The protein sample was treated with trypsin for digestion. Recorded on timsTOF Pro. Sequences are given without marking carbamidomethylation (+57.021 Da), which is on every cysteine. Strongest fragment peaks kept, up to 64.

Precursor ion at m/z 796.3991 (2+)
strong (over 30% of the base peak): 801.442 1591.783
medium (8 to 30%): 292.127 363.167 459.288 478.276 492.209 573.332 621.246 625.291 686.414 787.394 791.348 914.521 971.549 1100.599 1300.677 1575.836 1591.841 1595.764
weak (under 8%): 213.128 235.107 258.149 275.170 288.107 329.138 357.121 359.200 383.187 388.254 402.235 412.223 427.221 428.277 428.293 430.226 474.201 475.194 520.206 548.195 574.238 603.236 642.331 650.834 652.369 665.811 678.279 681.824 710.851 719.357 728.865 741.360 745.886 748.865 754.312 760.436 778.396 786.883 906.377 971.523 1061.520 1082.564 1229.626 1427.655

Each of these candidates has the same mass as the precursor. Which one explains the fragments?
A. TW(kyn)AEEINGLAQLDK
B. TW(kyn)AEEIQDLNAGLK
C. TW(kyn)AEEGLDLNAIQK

C; TW(kyn)AEEGLDLNAIQK.

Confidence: fairly confident
Fragment matches: {"258.149": "y2-17", "275.170": "y2", "292.127": "b2", "363.167": "b3", "388.254": "y3", "459.288": "y4", "474.201": "b4-18", "492.209": "b4", "573.332": "y5", "603.236": "b5-18", "621.246": "b5", "642.331": "y12-17(2+)", "650.834": "y12(2+)", "678.279": "b6", "686.414": "y6", "745.886": "y13(2+)", "787.394": "precursor-18(2+)", "791.348": "b7", "801.442": "y7", "906.377": "b8", "914.521": "y8", "971.549": "y9", "1082.564": "y10-18", "1100.599": "y10", "1229.626": "y11", "1300.677": "y12", "1427.655": "b13-18", "1591.783": "precursor"}